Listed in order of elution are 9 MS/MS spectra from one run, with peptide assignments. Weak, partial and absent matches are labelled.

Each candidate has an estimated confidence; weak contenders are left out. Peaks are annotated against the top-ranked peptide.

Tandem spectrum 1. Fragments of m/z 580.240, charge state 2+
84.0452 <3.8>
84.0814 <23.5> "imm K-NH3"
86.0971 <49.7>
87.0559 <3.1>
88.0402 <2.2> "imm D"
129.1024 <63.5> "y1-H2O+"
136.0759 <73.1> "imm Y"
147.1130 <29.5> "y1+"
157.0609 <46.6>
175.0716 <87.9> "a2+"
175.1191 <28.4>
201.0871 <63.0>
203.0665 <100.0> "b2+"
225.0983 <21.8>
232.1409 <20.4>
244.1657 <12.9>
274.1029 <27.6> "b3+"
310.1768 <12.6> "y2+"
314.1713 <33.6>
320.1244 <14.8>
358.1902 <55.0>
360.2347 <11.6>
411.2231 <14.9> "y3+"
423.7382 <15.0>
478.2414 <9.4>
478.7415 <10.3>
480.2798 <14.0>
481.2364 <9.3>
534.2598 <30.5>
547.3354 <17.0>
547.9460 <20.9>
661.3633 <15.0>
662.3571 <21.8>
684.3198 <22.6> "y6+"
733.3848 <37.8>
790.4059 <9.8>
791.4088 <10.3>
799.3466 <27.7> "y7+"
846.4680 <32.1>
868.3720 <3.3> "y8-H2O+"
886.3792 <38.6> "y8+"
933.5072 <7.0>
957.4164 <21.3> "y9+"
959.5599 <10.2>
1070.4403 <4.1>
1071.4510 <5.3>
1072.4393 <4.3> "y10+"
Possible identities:
1. SDASDSADTYK | 99%

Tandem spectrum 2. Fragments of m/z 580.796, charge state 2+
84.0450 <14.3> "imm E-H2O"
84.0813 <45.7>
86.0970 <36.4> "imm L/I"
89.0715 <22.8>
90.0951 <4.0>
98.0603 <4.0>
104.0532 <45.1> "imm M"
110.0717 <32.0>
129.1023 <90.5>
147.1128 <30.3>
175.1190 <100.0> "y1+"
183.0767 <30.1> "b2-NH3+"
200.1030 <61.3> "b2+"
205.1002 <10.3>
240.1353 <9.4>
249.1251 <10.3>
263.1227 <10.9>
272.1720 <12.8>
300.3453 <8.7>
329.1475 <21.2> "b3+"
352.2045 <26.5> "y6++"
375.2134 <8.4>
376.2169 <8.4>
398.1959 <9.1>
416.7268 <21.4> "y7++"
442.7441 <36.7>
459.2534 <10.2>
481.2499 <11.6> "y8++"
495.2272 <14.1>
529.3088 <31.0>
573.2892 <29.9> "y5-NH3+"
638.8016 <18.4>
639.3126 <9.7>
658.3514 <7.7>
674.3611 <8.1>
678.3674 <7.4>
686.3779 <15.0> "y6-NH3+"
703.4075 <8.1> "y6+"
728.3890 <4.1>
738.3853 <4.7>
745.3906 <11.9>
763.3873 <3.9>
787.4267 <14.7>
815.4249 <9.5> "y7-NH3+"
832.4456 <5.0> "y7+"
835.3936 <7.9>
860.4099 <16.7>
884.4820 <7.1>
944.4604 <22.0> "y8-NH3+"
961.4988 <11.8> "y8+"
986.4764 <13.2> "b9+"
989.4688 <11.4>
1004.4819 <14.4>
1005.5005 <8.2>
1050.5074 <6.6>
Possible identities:
1. AQEELAGMRR | 90%

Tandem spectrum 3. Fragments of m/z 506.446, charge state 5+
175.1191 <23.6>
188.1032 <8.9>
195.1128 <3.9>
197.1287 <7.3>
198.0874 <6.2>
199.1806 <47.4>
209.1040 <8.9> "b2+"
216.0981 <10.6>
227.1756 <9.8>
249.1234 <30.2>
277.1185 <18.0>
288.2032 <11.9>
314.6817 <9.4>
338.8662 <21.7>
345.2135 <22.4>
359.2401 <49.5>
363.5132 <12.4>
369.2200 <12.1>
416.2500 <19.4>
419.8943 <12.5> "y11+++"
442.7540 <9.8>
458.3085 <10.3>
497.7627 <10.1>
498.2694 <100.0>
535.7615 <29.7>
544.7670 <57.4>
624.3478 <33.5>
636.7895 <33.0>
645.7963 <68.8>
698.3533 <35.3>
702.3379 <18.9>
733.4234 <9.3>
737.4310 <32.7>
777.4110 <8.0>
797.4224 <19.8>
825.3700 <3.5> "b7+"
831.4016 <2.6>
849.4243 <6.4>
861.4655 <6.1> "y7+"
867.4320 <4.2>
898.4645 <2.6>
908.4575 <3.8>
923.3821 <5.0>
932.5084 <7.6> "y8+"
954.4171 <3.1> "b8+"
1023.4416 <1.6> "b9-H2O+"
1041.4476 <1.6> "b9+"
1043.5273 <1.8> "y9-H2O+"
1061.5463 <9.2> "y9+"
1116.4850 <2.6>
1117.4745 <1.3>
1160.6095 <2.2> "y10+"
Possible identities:
1. HAKETEEESETPVEADLTEKQK | 90%
Another precursor seems to contribute: EFLAHAPTK, charge 2, m/z 507.28; its peaks: 277.1185 is b2+; 345.2135 is y3+; 416.2500 is y4+; 624.3478 is y6+; 737.4310 is y7+; 867.4320 is b8+

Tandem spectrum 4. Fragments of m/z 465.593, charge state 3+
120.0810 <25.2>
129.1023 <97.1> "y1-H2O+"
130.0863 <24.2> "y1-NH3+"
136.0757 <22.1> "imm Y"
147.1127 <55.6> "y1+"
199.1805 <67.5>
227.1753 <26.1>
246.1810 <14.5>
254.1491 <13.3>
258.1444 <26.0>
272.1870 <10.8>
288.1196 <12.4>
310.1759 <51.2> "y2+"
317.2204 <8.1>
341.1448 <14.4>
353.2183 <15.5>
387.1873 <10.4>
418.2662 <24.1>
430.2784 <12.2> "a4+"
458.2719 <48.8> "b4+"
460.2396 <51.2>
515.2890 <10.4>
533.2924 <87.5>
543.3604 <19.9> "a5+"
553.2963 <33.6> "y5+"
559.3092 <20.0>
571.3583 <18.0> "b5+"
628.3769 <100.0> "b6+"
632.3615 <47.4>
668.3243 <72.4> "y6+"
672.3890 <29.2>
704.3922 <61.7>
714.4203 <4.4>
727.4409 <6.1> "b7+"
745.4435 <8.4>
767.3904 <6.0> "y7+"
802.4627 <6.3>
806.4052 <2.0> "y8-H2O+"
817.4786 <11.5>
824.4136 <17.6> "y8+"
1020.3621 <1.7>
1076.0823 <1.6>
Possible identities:
1. LRSTIGVDGSVYK | 99%
Another precursor seems to contribute: SGILVPSEK, charge 2, m/z 465.27; its peaks: 258.1444 is b3+; 460.2396 is y4+; 559.3092 is y5+; 672.3890 is y6+

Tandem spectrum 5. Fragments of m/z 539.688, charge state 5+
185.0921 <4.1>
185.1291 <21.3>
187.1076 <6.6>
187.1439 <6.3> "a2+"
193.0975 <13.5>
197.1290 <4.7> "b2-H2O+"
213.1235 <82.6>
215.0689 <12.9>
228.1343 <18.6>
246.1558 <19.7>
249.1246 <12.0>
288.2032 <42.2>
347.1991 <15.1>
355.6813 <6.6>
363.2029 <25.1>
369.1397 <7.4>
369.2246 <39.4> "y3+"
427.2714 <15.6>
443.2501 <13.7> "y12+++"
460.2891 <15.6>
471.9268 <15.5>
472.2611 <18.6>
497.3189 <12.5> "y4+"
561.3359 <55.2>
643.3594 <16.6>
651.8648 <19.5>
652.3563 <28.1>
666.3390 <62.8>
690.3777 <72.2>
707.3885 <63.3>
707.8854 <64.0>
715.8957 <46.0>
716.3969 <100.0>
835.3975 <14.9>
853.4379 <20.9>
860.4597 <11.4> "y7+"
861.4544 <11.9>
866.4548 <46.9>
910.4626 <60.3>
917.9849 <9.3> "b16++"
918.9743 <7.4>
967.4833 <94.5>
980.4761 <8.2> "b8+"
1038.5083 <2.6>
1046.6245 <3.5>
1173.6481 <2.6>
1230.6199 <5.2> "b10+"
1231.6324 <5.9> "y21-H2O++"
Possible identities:
1. TIRDDHELHIHPASVLYAEKPPR | 90%

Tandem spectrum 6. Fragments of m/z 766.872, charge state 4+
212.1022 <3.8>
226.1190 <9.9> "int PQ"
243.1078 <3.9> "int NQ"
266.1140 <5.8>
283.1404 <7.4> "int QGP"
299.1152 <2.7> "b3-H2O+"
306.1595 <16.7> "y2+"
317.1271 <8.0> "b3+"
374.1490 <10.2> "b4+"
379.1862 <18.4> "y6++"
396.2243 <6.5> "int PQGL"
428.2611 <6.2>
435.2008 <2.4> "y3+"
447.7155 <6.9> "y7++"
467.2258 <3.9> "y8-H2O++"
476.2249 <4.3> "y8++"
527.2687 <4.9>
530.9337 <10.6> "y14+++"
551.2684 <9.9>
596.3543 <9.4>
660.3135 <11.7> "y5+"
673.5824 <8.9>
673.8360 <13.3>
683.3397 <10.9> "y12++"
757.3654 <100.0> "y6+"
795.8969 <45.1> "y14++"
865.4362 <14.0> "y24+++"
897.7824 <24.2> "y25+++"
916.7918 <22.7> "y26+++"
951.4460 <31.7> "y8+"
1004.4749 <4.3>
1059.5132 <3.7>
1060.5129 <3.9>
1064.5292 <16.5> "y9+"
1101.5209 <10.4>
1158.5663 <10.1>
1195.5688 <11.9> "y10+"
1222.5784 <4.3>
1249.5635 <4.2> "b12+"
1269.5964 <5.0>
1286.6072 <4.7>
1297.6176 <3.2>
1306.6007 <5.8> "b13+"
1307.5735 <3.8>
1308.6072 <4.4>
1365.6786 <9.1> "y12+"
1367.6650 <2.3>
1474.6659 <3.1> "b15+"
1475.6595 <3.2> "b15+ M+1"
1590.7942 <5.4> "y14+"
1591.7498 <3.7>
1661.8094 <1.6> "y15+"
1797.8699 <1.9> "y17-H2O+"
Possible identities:
1. GMQGPPGPRENQGPAPQGLMIGHPPQEMR | 99%

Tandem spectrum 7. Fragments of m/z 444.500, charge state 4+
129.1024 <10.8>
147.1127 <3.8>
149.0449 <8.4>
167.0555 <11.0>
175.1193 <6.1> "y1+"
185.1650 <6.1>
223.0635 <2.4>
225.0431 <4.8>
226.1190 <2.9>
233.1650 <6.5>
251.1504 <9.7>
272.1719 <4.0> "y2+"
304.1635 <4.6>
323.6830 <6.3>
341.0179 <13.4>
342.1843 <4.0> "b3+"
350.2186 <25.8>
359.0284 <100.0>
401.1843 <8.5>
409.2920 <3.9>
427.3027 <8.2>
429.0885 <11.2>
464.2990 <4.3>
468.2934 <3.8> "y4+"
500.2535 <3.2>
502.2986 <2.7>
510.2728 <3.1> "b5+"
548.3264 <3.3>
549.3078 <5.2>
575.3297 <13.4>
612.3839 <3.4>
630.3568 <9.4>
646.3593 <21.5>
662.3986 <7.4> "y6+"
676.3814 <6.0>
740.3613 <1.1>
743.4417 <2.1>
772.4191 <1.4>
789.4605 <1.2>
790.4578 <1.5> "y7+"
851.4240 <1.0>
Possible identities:
1. MPLPAPALGHQPPPVPR | 90%

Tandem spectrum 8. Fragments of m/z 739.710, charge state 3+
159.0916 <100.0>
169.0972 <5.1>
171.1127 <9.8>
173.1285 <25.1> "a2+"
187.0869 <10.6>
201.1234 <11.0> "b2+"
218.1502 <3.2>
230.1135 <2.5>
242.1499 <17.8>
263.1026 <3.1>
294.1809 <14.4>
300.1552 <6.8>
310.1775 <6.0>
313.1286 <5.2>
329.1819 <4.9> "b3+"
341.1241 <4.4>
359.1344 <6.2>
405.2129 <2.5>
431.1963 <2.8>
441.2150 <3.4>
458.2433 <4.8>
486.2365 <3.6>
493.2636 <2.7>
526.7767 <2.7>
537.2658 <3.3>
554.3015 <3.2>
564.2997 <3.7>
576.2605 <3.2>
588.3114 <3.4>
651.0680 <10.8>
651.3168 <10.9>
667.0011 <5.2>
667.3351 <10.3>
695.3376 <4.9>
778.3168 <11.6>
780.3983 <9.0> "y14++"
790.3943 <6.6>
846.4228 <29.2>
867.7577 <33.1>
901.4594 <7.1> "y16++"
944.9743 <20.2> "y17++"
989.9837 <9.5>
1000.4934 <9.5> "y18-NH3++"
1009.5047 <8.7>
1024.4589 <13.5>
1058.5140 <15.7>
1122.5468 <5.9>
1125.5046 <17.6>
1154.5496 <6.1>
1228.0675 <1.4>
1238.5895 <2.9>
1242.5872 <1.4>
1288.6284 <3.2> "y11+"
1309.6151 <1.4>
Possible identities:
1. SLQSLEASLHAMESTRESLK | 90%

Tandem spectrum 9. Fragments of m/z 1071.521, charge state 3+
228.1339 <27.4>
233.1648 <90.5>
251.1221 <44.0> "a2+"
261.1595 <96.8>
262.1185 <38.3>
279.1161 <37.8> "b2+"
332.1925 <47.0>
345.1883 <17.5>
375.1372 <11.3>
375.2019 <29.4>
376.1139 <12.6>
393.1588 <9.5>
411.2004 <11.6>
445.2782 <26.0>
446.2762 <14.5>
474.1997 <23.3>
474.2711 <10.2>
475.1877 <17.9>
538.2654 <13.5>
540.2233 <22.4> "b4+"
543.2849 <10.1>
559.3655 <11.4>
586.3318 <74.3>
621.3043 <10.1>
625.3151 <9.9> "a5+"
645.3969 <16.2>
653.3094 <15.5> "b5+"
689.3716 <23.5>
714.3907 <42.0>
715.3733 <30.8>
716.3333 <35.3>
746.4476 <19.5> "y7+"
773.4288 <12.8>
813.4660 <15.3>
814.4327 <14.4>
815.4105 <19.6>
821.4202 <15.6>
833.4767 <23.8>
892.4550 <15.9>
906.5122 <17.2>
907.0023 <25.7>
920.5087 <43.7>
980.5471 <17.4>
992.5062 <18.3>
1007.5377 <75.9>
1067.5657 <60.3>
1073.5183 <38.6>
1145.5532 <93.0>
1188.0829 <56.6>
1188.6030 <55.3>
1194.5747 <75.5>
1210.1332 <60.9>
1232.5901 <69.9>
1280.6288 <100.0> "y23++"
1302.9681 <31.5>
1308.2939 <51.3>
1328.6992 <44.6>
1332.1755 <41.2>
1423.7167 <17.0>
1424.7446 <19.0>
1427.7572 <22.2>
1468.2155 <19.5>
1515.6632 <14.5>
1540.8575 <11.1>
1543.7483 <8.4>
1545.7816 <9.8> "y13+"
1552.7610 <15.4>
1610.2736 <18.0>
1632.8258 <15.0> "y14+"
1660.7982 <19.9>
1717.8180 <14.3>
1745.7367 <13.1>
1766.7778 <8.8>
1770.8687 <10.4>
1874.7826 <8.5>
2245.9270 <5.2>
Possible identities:
1. FMFNIADGGFTELHSLWQNEERAATVTK | 60%

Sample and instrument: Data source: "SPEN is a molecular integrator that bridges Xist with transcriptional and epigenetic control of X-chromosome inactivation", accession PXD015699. Origin (species): Mus musculus. Recorded for this sample: material: nuclear extract; extract: GFP-trap immunoprecipitate. Enzyme: trypsin. The measurements used Q Exactive HF-X as the mass spectrometer and HCD for fragmentation.